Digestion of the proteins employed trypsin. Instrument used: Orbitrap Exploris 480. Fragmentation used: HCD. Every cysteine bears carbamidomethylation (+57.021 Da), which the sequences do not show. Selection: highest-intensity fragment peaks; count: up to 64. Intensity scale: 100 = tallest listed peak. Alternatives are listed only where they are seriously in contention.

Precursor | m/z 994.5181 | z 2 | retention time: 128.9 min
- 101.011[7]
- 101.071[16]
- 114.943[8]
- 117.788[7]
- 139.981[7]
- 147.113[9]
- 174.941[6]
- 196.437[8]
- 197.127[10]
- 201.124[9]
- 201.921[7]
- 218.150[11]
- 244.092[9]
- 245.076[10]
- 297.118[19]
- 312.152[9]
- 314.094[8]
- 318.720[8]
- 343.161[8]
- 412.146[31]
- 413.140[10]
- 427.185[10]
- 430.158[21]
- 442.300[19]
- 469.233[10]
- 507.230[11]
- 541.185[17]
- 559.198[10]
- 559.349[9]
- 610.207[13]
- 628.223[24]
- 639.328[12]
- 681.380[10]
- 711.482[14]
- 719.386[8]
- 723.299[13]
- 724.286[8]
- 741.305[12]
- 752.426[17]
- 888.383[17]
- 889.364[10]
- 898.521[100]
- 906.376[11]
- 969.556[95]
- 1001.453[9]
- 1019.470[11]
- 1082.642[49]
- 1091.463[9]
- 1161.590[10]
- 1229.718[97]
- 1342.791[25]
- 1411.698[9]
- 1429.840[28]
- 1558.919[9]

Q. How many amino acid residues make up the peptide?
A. It has 18 residues.

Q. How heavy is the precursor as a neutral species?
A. M = (m/z − 1.00728) × 2 = 1987.022 Da.

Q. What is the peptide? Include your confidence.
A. {"EGQDESIFLAPLEEVLAK": 0.99}

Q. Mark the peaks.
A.
101.07 immonium Q
147.11 y1+
201.12 y2-NH3+
218.15 y2+
244.09 internal QD
245.08 internal DE
297.12 b3-H2O+
412.15 b4-H2O+
430.16 b4+
541.19 b5-H2O+
559.20 b5+
559.35 y5+
628.22 b6-H2O+
681.38 internal PLEEVL
741.31 b7-H2O+
888.38 b8-H2O+
889.36 b8-NH3+
898.52 y8+
906.38 b8+
969.56 y9+
1001.45 b9-H2O+
1019.47 b9+
1082.64 y10+
1229.72 y11+
1342.79 y12+
1411.70 b13-H2O+
1429.84 y13+

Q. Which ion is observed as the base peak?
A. That peak, m/z 898.521, is y8+: the last 8 residues (PLEEVLAK), charge 1+.

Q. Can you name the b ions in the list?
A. b4, b5, b8 and b9.